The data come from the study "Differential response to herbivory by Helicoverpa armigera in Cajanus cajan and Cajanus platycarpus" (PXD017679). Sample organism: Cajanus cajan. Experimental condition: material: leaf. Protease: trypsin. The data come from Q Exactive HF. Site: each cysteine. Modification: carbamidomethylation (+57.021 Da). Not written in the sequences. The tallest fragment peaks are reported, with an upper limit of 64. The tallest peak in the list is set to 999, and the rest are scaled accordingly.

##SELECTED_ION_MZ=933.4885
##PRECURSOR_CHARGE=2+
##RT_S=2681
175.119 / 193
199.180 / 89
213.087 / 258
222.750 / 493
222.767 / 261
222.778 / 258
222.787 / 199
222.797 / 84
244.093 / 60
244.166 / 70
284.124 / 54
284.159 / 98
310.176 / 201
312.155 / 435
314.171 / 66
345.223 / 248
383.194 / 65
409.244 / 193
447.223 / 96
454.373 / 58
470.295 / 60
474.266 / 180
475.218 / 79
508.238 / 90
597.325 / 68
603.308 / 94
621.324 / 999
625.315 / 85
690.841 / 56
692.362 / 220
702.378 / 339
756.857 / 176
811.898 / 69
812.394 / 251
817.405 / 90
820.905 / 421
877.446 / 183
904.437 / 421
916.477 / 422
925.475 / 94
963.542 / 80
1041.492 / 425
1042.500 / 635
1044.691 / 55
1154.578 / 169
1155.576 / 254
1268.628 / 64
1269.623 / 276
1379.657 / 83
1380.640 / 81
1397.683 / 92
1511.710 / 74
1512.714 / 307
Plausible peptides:
  LIKDQNLHSDVEEGIR	0.99
PTMs: none
Molecular formula: C79H132N24O28
Precursor error: -1.0 ppm
Intensity explained: 25%
Organism: Cajanus cajan
Stretches of unproven order: L1-K3, G14-I15
Interpreted peaks: 175.119 is y1+ | 199.180 is a2+ | 345.223 is y3+ | 470.295 is b4+ | 474.266 is y4+ | 603.308 is y5+ | 702.378 is y6+ | 811.898 is y14-NH3++ | 817.405 is y7+ | 904.437 is y8+ | 1041.492 is y9+ | 1154.578 is y10+ | 1268.628 is y11+ | 1379.657 is y12-NH3+ | 1511.710 is y13+